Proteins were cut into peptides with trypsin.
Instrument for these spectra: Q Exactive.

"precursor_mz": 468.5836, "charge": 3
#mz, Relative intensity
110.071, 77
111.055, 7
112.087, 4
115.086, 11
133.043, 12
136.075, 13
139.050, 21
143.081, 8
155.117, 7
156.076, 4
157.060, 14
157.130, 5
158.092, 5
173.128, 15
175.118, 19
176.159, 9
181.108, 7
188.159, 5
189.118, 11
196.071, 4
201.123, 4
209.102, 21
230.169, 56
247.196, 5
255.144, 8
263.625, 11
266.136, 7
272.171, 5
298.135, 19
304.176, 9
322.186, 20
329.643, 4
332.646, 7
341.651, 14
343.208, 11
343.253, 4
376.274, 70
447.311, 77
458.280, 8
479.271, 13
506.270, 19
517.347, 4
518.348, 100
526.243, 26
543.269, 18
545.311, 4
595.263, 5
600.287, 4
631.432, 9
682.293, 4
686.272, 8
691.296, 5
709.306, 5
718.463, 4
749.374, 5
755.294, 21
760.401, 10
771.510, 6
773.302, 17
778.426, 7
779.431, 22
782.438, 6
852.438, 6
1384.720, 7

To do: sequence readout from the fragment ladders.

At charge 3+, a precursor m/z of 468.5836 gives a neutral mass of 1402.729 Da.

The y ions, taken from the C-terminus, build up from water plus a proton (19.018):
y1 376.274: +357.256 = K(+229.16)
y2 447.311: +71.037 = A
y3 518.348: +71.037 = A
y4 631.432: +113.084 = L/I
y5 718.463: +87.031 = S
Mass difference, last y ion to MH+: 685.27 = a stretch of undetermined residues

Reading from the N-terminal end, the b series starts at a proton (1.007):
b2 209.102: +208.095 = a gap consistent with A + H
b3 322.186: +113.084 = L/I
b5 526.243: +204.057 = a gap consistent with G + M(+15.99)
b6 686.272: +160.029 = C(+57.02)
b7 773.302: +87.030 = S

Partial sequence: <208.095>L<204.057>C[Carbamidomethyl]SLAAK[TMT6plex]. Any L could be I.

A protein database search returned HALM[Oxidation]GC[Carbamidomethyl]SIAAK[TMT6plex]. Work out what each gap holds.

HA accounts for the 208.095 gap (calc. 208.096).
M[Oxidation]G accounts for the 204.057 gap (calc. 204.057).
Peptide mass: 1402.726 Da (calculated).

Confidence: 99%
Explained peaks:
110.071 → H immonium
115.086 → internal AA-CO
133.043 → C(cam) immonium
143.081 → internal AA
173.128 → internal SI-CO
181.108 → a2
201.123 → internal SI
209.102 → b2
230.169 → whole tag
263.625 → b5²⁺
304.176 → b3-H2O
322.186 → b3
376.274 → y1
447.311 → y2
518.348 → y3
526.243 → b5
631.432 → y4
686.272 → b6
709.306 → b7-CH4SO
718.463 → y5
755.294 → b7-H2O
773.302 → b7